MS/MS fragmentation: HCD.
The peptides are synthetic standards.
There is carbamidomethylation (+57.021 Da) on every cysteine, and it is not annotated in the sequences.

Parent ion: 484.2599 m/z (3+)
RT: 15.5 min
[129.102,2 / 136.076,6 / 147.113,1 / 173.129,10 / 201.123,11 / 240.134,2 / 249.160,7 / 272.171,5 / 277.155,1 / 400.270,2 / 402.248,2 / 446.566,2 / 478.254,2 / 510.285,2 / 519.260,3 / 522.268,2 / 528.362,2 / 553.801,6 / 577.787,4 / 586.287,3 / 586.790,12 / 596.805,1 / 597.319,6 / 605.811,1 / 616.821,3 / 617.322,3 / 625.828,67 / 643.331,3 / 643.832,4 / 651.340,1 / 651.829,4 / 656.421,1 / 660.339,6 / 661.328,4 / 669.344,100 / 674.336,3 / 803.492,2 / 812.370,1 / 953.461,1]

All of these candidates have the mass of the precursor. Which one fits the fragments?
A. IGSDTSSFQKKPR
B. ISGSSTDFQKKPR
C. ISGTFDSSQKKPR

Select B (ISGSSTDFQKKPR).

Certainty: 99%
Explained peaks:
272.171: y(2)
400.270: y(3)
528.362: y(4)
656.421: y(5)
803.492: y(6)
402.248: y(6)^2+
510.285: y(8)^2+
553.801: y(9)^2+
597.319: y(10)^2+
625.828: y(11)^2+
669.344: y(12)^2+
446.566: y(12)^3+
201.123: b(2)
616.821: y(11)-H2O^2+
660.339: y(12)-H2O^2+
240.134: b(3)-H2O
173.129: a(2)
478.254: p-H2O^3+
519.260: int. DFQK
617.322: y(11)-H2O^2+ iso1